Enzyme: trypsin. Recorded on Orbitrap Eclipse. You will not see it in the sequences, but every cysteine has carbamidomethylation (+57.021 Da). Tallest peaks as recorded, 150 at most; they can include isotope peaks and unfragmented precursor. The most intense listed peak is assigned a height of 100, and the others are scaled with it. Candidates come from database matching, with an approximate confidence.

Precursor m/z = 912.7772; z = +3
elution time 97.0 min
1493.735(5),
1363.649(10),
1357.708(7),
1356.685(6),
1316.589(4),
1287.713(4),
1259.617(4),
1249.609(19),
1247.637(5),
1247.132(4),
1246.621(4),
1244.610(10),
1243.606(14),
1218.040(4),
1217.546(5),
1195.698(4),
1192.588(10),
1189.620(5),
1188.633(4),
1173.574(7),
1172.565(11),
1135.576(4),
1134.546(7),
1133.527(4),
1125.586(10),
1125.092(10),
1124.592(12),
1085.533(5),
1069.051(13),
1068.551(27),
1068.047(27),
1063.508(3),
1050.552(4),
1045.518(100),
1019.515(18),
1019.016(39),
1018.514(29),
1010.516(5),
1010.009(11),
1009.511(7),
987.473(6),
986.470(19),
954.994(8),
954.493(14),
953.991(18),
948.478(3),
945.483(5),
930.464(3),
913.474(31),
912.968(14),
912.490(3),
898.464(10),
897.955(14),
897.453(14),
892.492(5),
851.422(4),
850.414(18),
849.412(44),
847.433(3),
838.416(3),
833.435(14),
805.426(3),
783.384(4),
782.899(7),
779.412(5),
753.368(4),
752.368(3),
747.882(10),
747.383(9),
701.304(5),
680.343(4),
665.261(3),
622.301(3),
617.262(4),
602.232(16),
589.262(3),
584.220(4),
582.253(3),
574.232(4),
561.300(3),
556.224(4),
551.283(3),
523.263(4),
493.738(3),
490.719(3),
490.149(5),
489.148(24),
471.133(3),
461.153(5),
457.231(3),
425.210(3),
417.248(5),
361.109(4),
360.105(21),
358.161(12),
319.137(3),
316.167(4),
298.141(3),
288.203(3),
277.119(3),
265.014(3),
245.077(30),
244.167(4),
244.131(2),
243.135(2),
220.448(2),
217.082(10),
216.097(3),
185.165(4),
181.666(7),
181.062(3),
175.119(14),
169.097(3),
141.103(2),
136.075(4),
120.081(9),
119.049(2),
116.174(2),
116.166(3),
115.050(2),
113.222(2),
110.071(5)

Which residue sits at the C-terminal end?
R, that is, arginine.

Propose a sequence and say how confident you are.
1. DEDELVELTQAHLASVHPGLEYDR, secure

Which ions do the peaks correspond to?
y7 849.412; y18^2 isotope 1019.016; b2 245.077; y18^2 1018.514; y19^2 1068.047; y19^2 isotope 1068.551; b4 489.148; b3 360.105; y8 986.470; y18^2 2nd isotope 1019.515; y7 isotope 850.414; y17^2 953.991; b5 602.232; y11 1243.606; y16^2 isotope 897.955; y16^2 897.453; y17^2 isotope 954.493; y1 175.119; y19^2 2nd isotope 1069.051; y20^2 1124.592; int(DEL) 358.161; y18-17^2 1010.009; y10 1172.565; y13^2 isotope 747.882; a2 217.082; y20^2 isotope 1125.092; y11 isotope 1244.610; y16^2 2nd isotope 898.464; y20^2 2nd isotope 1125.586; y13^2 747.383; y17^2 2nd isotope 954.994; y18-18^2 1009.511; y10 isotope 1173.574; y14^2 782.899; y8 isotope 987.473; y12 1356.685; y22^2 2nd isotope 1247.637; y17-17^2 945.483; y9 1085.533; immonium H 110.071; b4 isotope 490.149; y18-17^2 isotope 1010.516; a4 461.153; b6 701.304; y22^2 1246.621; a5 574.232; y22^2 isotope 1247.132; y7 2nd isotope 851.422; b3 isotope 361.109; immonium Y 136.075; b5-18 584.220; y6 752.368; b4-18 471.133; y15-17^2 838.416; int(DELV) 457.231; y8^2 493.738; y11^2 622.301; y7^2 425.210; y4 582.253; int(EL) 243.135
Looks chimeric with: VSFENGFPDSTLDELR (2+, m/z 913.44): y2 288.203; y3 417.248; y7 833.435; y9 1045.518; y10 1192.588; y11 1249.609; y12 1363.649